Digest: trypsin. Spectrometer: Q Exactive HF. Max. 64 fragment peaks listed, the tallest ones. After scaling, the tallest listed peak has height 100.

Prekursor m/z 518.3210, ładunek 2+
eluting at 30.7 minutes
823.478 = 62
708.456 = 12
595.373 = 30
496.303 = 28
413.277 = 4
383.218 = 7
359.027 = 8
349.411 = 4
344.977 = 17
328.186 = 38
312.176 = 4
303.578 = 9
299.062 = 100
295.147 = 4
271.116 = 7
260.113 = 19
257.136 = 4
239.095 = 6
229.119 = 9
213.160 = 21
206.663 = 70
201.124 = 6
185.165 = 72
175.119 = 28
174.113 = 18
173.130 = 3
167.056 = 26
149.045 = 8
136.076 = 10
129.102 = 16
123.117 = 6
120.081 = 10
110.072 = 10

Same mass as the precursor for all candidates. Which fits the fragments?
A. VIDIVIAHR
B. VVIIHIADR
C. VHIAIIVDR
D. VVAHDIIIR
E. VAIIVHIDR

The answer is A.

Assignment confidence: 99%
Explained peaks:
110.072  imm(H)
175.119  y(1)
185.165  a(2)
201.124  int. ID-CO
213.160  b(2)
229.119  int. ID
295.147  y(2)-NH3
312.176  y(2)
328.186  b(3)
383.218  y(3)
496.303  y(4)
595.373  y(5)
708.456  y(6)
823.478  y(7)